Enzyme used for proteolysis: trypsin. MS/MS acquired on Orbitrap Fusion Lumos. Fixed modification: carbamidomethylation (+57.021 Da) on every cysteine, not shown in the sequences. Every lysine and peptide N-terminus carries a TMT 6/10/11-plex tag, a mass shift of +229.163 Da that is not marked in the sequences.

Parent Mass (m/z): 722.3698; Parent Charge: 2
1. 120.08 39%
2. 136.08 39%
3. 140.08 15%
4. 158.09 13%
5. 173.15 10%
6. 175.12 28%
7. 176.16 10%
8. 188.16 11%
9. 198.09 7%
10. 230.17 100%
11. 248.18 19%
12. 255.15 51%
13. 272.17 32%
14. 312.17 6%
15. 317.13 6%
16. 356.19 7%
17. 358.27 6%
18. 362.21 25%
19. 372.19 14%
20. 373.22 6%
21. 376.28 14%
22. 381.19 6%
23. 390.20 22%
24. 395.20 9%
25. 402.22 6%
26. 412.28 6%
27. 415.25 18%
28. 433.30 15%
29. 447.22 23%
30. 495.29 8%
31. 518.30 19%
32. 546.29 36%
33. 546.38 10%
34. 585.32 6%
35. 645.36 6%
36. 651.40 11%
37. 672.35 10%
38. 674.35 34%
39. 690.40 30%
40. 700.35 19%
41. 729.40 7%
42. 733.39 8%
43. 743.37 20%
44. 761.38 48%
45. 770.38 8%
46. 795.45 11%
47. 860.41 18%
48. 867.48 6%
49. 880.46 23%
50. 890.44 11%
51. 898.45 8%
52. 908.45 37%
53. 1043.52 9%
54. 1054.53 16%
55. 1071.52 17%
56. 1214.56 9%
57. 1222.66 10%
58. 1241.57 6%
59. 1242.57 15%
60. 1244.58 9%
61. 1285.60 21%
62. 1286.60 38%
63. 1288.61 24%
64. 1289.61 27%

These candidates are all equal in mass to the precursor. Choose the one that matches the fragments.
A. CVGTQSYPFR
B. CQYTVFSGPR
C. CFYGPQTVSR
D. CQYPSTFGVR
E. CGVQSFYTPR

CGVQSFYTPR, option E. Matched b and y ions stand at 5 for A, 4 for B, 3 for C, 3 for D and 13 for E.

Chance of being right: 99%
Peak labels: 120.08 (immonium F), 136.08 (immonium Y), 158.09 (y1-NH3), 175.12 (y1), 230.17 (cleaved tag), 255.15 (y2-NH3), 272.17 (y2), 356.19 (y3-NH3), 362.21 (a1), 372.19 (int. GVQS), 373.22 (y3), 390.20 (b1), 447.22 (b2), 518.30 (a3), 546.29 (b3), 674.35 (b4), 733.39 (a5), 743.37 (b5-H2O), 761.38 (b5), 770.38 (y6), 880.46 (a6), 890.44 (b6-H2O), 898.45 (y7), 908.45 (b6), 1043.52 (a7), 1054.53 (y9), 1071.52 (b7)